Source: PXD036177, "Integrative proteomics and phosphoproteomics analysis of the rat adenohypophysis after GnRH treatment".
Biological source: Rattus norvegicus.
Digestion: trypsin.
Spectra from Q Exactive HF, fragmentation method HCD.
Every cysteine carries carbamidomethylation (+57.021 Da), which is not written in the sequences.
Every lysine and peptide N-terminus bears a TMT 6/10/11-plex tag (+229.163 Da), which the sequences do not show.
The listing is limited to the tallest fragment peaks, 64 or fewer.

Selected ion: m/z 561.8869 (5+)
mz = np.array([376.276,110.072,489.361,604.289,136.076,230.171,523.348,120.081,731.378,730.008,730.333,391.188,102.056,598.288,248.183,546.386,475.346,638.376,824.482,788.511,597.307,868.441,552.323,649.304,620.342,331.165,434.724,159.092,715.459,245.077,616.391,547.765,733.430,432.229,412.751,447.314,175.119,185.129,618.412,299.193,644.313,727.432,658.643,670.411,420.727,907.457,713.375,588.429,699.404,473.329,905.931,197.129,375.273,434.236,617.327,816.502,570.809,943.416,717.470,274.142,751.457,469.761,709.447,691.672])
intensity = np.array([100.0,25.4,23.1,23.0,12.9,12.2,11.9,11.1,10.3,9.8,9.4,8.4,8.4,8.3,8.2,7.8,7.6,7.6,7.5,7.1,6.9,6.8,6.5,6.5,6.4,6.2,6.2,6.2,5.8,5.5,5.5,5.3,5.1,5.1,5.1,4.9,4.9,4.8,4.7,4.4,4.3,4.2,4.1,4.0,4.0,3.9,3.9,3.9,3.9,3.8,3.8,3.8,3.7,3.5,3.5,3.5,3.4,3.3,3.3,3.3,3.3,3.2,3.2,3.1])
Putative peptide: EN(deam)GVTHPIDYHTTDYVDEIK
How sure: good, 85%
Close rivals: none
PTMs: deamidation on N2
Theoretical neutral mass: 2804.3910 Da
Share of listed intensity explained: 53%
From protein: Synaptic vesicle membrane protein VAT-1 homolog (Vat1, Q3MIE4)
Residues: 242-261
Taxon: Rattus norvegicus
Peaks accounted for: y1 = 376.28 | y2 = 489.36 | y3 = 618.41 | y4 = 733.43 | b5 = 731.38 | b6 = 868.44 | b6++ = 434.72 | b9++ = 597.31 | b14++ = 905.93 | b14+++ = 604.29 | b15+++ = 658.64 | b16+++ = 691.67 | b17+++ = 730.01 | b5-H2O = 713.38 | internal DE = 245.08 | immonium E = 102.06 | immonium H = 110.07 | immonium Y = 136.08 | intact tag = 230.17